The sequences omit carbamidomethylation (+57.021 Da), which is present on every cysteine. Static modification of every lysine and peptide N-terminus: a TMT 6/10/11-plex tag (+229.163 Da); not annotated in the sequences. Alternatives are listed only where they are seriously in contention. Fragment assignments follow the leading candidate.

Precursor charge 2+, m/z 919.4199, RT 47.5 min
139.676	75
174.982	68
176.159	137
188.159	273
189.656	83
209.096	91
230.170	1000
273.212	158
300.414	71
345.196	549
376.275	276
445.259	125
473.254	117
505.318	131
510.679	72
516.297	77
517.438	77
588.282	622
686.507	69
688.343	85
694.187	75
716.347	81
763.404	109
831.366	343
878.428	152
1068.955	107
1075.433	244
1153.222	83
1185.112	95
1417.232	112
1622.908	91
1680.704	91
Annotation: y1 +K = 376.275, y2 +E = 505.318, y4 +EE = 763.404, y5 +D = 878.428, b1 +D = 345.196, b2 +Q = 473.254, b3 +D = 588.282, b5 +QD = 831.366, b7 +ED = 1075.433, a2 = 445.259, tag ion = 230.170
Proposed peptide: DQDQDEDEEEK
Conf.: 99%
Modifications: only the fixed ones
Theoretical neutral mass: 1836.8267 Da
Bonds covered: 8 of 10
From protein: General transcription factor IIF subunit 1 (GTF2F1, P35269)
Residues: 184-194
Protein's organism: Homo sapiens
Measured neutral mass: 1836.825 Da

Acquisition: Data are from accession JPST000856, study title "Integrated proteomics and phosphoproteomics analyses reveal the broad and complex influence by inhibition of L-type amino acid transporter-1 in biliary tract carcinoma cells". The sample derives from Homo sapiens. Experimental condition: strain: KKU-213; material: biliary tract cancer cells; extract: whole proteome. Protease for the digest: trypsin. For these measurements the instrument was Q Exactive.